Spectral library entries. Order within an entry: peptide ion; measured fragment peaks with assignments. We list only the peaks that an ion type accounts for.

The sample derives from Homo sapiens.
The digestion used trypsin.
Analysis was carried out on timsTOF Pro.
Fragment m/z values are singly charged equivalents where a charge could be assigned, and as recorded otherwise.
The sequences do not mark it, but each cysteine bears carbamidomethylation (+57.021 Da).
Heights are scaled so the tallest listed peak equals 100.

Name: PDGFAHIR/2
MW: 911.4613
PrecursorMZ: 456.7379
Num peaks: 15
209.101 2 internal-AH
270.107 6 b3+
288.200 9 y2+
350.693 5 y6++
408.233 9 y3-NH3+
413.194 3 internal-GFAH
425.263 7 y3+
496.297 33 y4+
643.370 13 y5+
683.360 3 y6-NH3+
700.389 69 y6+
738.368 1 b7+
797.416 5 y7-H2O+
798.390 7 y7-NH3+
815.418 100 y7+
Confidence in the match: 0.99

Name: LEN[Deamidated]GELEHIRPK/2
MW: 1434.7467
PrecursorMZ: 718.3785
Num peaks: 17
215.138 5 a2+
400.267 8 y3+
511.285 2 y8++
513.341 5 y4+
530.800 2 y9-H2O++
539.808 5 y9++
650.400 5 y5+
657.321 2 b6+
779.459 1 y6+
892.541 7 y7+
923.412 2 b8+
1021.592 1 y8+
1078.618 5 y9+
1193.630 22 y10+
1304.666 10 y11-H2O+
1322.674 13 y11+
1435.756 100 precursor+
Confidence in the match: 0.99